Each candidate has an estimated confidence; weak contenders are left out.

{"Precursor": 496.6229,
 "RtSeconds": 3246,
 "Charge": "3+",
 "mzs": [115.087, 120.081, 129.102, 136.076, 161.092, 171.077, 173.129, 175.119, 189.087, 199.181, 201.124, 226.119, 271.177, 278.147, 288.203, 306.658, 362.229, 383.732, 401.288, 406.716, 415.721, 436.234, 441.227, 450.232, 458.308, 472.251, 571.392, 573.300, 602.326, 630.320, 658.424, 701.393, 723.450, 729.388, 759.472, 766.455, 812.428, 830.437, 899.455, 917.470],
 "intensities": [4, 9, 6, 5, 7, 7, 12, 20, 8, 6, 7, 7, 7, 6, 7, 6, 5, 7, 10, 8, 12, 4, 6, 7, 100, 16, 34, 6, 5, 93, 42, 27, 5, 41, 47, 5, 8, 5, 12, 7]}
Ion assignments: 175.119 is y1+ +R | 288.203 is y2+ +I | 401.288 is y3+ +L | 458.308 is y4+ +G | 571.392 is y5+ +L | 658.424 is y6+ +S | 759.472 is y7+ +T | 472.251 is b4+ | 573.300 is b5+ +T | 630.320 is b6+ +G | 729.388 is b7+ +V | 830.437 is b8+ +T | 415.721 is b8++ | 917.470 is b9+ +S | 271.177 is y2-NH3+ | 120.081 is b2-NH3++ | 278.147 is b5-H2O++ | 306.658 is b6-H2O++ | 812.428 is b8-H2O+ | 406.716 is b8-H2O++ | 899.455 is b9-H2O+ | 450.232 is b9-H2O++ | 602.326 is a6+ | 701.393 is a7+ | 161.092 is internal TS-CO | 171.077 is internal TS-H2O | 173.129 is internal VT-CO | 189.087 is internal TS | 201.124 is internal VT
Ranking: {"RVTDTGVTSLGLIR": "99%"}
Modifications: none
Chemical formula: C63H114N20O21
Precursor mass error: +0.1 ppm
Bond coverage: 10 of 13
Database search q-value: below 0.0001
Source protein: Outer membrane protein assembly factor BamE domain-containing protein (Pden_1894, A1B395)
Residues: 121-134
Organism: Paracoccus denitrificans
Order taken from the database: R1-D4

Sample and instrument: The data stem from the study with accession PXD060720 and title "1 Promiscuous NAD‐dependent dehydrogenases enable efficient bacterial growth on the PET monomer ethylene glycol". The material is from Paracoccus denitrificans SD1. The sample: material: cells. The peptides come from proteins digested with trypsin. How were the spectra acquired? On Orbitrap Exploris 480, using HCD.